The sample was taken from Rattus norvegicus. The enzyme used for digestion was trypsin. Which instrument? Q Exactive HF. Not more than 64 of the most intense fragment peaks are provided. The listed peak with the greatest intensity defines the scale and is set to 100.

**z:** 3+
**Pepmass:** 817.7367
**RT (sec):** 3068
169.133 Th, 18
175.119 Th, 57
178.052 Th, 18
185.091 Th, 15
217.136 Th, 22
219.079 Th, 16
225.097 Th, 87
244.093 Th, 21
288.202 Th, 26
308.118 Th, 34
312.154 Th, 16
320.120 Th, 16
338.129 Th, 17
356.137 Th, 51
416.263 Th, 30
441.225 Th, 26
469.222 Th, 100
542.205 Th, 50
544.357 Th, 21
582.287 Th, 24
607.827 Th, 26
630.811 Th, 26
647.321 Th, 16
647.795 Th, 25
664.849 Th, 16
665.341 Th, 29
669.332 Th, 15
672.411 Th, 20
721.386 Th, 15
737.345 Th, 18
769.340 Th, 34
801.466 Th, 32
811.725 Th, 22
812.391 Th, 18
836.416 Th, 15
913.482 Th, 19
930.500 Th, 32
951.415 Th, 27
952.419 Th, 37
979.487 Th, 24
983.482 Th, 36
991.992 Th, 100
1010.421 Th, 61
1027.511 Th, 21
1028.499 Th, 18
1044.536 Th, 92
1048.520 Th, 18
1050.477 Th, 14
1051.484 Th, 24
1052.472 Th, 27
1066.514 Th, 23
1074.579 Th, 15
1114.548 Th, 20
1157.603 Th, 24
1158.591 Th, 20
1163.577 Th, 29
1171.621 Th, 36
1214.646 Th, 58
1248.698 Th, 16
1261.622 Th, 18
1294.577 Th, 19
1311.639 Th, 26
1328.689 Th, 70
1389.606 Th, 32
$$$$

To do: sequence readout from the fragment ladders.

Neutral precursor mass: 2450.188 Da, from m/z 817.7367 at charge 3+.

In the y series, reading runs from the C-terminus and begins at water plus a proton (19.018):
y1 175.119: +156.101 = R
y2 288.202: +113.083 = L/I
y3 416.263: +128.061 = Q
y4 544.357: +128.094 = K
y5 672.411: +128.054 = Q
y7 930.500: +258.089 = perhaps E + E
y8 1044.536: +114.036 = N
y10 1214.646: +170.110 = a gap that could be A + V, or G + L/I
y11 1328.689: +114.043 = N
MH+ exceeds the last y ion by 1122.51, corresponding to an unassigned stretch

b series from the N-terminal end, starting value H+ (1.007):
b2 225.097: +224.090 = a gap that could be H + S
b3 356.137: +131.040 = M
b4 469.222: +113.085 = L/I
b6 665.341: +196.119 = a gap that could be P + V
b 1010.421: +345.080 = an unassigned stretch
b 1294.577: +284.156 = a gap that could be Q + R

Across the two ladders, b 1010.421 to the complement of y 1328.689: 113.09 = L/I
Across the two ladders, b 1294.577 to the complement of y 1214.646: 57.02 = G
Across the two ladders, b 1294.577 to the complement of y 1044.536: 113.09 = L/I

Result: <gap 224.090>ML<gap 196.119><gap 345.080>LNGLN<gap 258.089>QKQLR, incomplete where a mass is shown. Read L as L or I.

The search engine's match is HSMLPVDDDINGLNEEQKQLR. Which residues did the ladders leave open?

Gap 224.090 -> HS (224.091)
Gap 196.119 -> PV (196.121)
Gap 345.080 -> DDD (345.081)
Gap 258.089 -> EE (258.085)
The peptide's calculated mass is 2450.186 Da.

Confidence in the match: 99%
Fragment matches: y1 = 175.119, SM internal = 219.079, b2 = 225.097, NE internal = 244.093, y2 = 288.202, PVD internal = 312.154, b3-H2O = 338.129, b3 = 356.137, y3 = 416.263, a4 = 441.225, b4 = 469.222, PVDDD internal = 542.205, y4 = 544.357, y10++ = 607.827, b12++ = 647.795, y11++ = 664.849, b6 = 665.341, y5 = 672.411, y12++ = 721.386, precursor-H2O+++ = 811.725, y14++ = 836.416, y7-NH3 = 913.482, y7 = 930.500, y17-NH3++ = 983.482, y17++ = 991.992, b9 = 1010.421, y8-NH3 = 1027.511, y8 = 1044.536, y10 = 1214.646, b12 = 1294.577, y11 = 1328.689